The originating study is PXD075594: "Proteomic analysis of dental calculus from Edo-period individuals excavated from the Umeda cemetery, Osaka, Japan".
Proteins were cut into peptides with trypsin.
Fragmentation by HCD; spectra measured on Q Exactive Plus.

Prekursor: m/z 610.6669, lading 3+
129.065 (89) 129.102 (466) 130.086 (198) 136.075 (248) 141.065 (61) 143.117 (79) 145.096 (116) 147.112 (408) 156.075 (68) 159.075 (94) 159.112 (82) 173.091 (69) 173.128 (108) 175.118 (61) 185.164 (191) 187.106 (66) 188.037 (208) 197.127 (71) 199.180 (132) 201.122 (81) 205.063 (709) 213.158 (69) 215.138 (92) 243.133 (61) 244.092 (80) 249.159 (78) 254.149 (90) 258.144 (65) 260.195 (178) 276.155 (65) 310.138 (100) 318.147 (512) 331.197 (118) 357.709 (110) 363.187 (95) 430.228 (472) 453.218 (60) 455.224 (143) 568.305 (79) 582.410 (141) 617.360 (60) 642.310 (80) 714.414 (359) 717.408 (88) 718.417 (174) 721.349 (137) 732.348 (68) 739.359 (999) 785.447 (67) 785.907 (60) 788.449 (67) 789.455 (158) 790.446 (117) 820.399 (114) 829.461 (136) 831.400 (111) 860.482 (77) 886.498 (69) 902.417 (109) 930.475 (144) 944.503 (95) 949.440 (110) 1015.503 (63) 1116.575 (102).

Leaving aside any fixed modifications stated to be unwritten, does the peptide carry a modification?
Yes. Reportable: carbamidomethylation on C4 and deamidation on N16.

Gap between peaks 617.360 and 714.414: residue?
The gap amounts to 97.054; the matching residue is proline (P) at residue mass 97.053.

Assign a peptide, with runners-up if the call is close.
ATGC(cam)SRVVLTAPGKGN(deam)LK
Est. probability: 0.95
Could also be: none close

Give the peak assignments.
- 147.11: y1 +K
- 260.20: y2 +L
- 617.36: y6
- 714.41: y7 +P
- 357.71: y7++
- 785.45: y8 +A
- 886.50: y9 +T
- 829.46: y16++
- 173.09: b2 +AT
- 732.35: b7
- 831.40: b8 +V
- 944.50: b9 +L
- 1116.58: b11 +TA
- 785.91: b16++
- 129.10: y1-H2O
- 130.09: y1-NH3
- 145.10: a2
- 455.22: internal PGKGN(deam)
- 568.31: internal PGKGN(deam)L

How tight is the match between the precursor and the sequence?
The computed m/z is 610.6682; the error is therefore -2.2 ppm.

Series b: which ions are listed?
b2, b7, b8, b9, b11 and b16.

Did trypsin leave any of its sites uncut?
No cut occurred after R6 and K14, so the count is 2.